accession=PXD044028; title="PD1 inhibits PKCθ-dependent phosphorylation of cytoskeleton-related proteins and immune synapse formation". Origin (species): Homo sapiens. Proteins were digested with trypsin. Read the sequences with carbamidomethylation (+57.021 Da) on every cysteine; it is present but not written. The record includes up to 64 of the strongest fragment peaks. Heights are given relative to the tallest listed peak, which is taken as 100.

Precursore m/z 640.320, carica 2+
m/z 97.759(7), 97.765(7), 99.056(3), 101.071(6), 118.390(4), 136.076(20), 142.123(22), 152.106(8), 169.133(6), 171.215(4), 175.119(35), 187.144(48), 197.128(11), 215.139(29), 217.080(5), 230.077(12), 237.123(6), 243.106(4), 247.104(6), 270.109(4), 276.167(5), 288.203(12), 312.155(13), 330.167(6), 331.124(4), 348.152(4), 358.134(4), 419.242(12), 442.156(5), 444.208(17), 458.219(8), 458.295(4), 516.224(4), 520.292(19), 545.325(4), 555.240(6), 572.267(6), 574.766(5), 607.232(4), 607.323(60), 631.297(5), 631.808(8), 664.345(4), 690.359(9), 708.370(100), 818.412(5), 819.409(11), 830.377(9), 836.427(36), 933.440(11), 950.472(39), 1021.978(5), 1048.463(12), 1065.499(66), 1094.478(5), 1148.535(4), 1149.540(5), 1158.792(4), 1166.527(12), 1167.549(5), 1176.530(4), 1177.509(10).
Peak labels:
mz,ion
175.119,y1+
288.203,y2+
419.242,y3+
520.292,y4+
607.323,y5+
708.370,y6+
836.427,y7+
950.472,y8+
1065.499,y9+
215.139,b2+
330.167,b3+
444.208,b4+
572.267,b5+
690.359,y6-H2O+
818.412,y7-H2O+
819.409,y7-NH3+
933.440,y8-NH3+
1048.463,y9-NH3+
1148.535,y10-H2O+
574.766,y10-H2O++
197.128,b2-H2O+
312.155,b3-H2O+
555.240,b5-NH3+
187.144,a2+
631.808,prec-NH3++
217.080,internal TD
230.077,internal DN
331.124,internal TDN
358.134,internal DNQ
101.071,immonium Q
1149.540,y10-H2O+ 13C
Suggested sequence: LTDNQTSTMIR
Est. probability: 0.99
Lower-ranked matches: nothing close
Modifications: none; Backbone bonds with an ion: 9 of 10; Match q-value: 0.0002; Protein match: Protein argonaute-2 (AGO2, Q9UKV8); Taxon: Homo sapiens; Neutral mass: 1278.625 Da; Order not shown by the fragments: L1-T2